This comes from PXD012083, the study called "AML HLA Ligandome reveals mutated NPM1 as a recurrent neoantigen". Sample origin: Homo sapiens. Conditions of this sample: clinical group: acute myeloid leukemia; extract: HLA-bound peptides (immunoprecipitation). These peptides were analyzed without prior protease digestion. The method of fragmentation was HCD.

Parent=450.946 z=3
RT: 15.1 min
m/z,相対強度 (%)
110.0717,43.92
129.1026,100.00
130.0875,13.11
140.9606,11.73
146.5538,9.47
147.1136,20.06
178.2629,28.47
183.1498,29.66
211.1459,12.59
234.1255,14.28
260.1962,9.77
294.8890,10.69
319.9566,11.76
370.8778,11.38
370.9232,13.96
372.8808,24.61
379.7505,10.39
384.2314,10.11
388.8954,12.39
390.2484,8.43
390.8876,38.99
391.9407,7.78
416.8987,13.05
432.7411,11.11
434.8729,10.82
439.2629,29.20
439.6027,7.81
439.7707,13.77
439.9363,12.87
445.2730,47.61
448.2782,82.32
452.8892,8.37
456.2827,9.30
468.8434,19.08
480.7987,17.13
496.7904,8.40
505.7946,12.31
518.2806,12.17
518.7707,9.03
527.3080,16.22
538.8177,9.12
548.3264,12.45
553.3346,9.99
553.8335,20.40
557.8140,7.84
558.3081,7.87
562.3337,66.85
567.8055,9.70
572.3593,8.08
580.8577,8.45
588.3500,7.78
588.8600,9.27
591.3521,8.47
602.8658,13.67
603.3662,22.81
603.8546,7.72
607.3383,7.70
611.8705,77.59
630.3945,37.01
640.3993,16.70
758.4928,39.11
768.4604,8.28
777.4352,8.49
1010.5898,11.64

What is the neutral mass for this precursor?
A neutral mass of 1349.816 Da follows from (m/z − 1.00728) × 3.

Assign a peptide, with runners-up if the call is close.
#1 KVLDHKDRVLK 99%

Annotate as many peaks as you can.
129.1026 y1-H2O, 448.2782 y7^2, 611.8705 y10^2, 562.3337 y9^2, 445.2730 p-NH3^3, 110.0717 Imm-H, 758.4928 y6, 630.3945 y5, 439.2629 b4-NH3, 603.3662 y10-NH3^2, 553.8335 y9-NH3^2, 147.1136 y1, 439.7707 y7-NH3^2, 602.8658 b10^2, 130.0875 y1-NH3, 211.1459 b2-NH3, 505.7946 y8^2, 1010.5898 y8, 379.7505 y6^2, 553.3346 y9-H2O^2, 260.1962 y2, 456.2827 b4, 496.7904 b8^2

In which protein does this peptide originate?
Histone deacetylase complex subunit SAP130 (SAP130, Q9H0E3), residues 1018 to 1028.